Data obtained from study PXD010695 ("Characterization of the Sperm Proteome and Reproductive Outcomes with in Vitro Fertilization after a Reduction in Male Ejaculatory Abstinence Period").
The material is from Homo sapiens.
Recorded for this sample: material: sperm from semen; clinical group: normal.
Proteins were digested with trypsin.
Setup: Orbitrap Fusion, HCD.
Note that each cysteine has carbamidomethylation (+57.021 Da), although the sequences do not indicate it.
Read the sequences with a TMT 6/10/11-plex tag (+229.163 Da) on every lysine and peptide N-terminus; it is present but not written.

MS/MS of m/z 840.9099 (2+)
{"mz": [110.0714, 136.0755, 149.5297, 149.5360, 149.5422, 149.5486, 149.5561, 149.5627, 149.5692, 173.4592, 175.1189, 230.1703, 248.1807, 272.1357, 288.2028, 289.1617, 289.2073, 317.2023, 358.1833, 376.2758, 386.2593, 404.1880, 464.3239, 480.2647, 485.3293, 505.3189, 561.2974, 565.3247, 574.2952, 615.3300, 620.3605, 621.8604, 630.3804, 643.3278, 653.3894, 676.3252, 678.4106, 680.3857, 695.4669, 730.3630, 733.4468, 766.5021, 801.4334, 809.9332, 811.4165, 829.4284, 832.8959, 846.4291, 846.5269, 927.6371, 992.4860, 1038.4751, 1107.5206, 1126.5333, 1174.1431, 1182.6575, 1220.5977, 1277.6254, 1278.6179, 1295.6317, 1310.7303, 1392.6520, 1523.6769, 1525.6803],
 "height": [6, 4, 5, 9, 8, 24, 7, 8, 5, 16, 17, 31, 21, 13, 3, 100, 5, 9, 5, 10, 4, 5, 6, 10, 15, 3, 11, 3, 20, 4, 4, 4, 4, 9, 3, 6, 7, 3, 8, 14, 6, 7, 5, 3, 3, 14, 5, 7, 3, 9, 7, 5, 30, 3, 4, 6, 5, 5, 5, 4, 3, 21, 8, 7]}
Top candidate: SYYSVYDLGN[+0.9840]NR
How sure: almost certain, 99%
Formula: C72[13C]4H110N17[15N]O25 | Calculated mass: 1679.7994 Da | Error: +3.5 ppm | Matched intensity: 55% | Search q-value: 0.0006 | Source protein: Gastricsin (PGC, P20142) | Residues: 370-381 | Species: Homo sapiens | Neutral mass: 1679.805 Da
Identified fragments: {"289.1617": "y2", "230.1703": "tag ion", "1107.5206": "b7", "1392.6520": "b10", "574.2952": "y5", "175.1189": "y1", "730.3630": "b4", "829.4284": "b5", "272.1357": "y2-NH3", "480.2647": "b2", "643.3278": "b3", "317.2023": "b1", "992.4860": "b6", "404.1880": "y3", "1278.6179": "b9+i", "1277.6254": "b9", "1038.4751": "y9", "1220.5977": "b8", "801.4334": "a5", "289.2073": "a1", "136.0755": "immonium Y", "615.3300": "a3", "811.4165": "b5-H2O"}